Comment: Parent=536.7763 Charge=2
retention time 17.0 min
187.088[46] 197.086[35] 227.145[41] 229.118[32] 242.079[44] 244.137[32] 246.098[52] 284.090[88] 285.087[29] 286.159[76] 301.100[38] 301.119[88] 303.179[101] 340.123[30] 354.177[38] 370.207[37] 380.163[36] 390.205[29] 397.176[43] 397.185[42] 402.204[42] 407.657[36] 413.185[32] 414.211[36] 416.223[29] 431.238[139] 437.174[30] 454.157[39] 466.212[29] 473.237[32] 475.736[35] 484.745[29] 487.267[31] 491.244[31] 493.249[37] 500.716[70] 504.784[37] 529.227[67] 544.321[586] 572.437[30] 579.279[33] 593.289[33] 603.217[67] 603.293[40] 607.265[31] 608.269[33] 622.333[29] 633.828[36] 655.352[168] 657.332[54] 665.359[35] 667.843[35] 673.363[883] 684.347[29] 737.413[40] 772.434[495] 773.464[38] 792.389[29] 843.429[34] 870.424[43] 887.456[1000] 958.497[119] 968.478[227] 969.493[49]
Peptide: NADVELQQR [99%]
Modified residues: none; Elemental formula: C43H73N15O17; Theoretical neutral mass: 1071.5309 Da; Backbone bonds with an ion: 7 of 8; Observed mass: 1071.538 Da; Residues whose order the peaks leave open: Q8-R9
Assignments: 229.118 (int VE), 284.090 (b3-NH3+), 301.119 (b3+), 303.179 (y2+), 370.207 (int LQQ), 414.211 (y3-NH3+), 431.238 (y3+), 529.227 (b5+), 544.321 (y4+), 655.352 (y5-H2O+), 673.363 (y5+), 772.434 (y6+), 870.424 (y7-NH3+), 887.456 (y7+), 958.497 (y8+)

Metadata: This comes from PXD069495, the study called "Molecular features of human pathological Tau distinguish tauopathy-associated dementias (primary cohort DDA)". The biological material was derived from Homo sapiens. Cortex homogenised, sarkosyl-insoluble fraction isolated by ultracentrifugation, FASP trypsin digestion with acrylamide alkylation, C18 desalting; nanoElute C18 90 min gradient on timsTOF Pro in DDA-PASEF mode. Sample conditions: material: cerebral cortex; clinical group: Alzheimer disease; extract: sarkosyl-insoluble fraction. Proteolytic enzyme: trypsin. Data were collected on timsTOF Pro.